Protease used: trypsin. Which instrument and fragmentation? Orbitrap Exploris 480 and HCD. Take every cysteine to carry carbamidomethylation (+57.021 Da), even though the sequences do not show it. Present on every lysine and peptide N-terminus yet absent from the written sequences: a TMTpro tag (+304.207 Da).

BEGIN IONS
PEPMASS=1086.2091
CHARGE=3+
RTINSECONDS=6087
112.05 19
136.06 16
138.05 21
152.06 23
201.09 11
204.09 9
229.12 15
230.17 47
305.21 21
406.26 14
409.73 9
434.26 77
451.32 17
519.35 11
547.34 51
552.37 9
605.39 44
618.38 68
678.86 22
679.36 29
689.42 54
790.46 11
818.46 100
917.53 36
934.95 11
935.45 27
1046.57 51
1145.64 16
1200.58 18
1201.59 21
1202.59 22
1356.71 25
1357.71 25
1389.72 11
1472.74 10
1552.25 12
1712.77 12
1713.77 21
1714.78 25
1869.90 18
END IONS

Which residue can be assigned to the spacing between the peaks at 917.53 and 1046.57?
That is a gap of 129.04, so it matches glutamate (E) (residue mass 129.04).

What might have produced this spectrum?
ELAAEVEVQDGPNEDGEMFMRPGK
Conf.: very high, 99%

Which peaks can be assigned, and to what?
818.46: b5
434.26: b1
618.38: b3
689.42: b4
1046.57: b7
547.34: b2
605.39: y3
917.53: b6
679.36: y9++ 13C
1357.71: y9 13C
1356.71: y9
678.86: y9++
305.21: tag ion
451.32: y1
1145.64: b8
229.12: int. EV
406.26: a1
934.95: y14++
201.09: int. AE
790.46: a5
519.35: a2

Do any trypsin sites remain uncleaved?
The peptide contains none.

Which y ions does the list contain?
y1, y3, y9 and y14.

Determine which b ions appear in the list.
b1, b2, b3, b4, b5, b6, b7 and b8.

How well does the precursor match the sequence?
The computed m/z is 1086.2085; the error is therefore +0.5 ppm.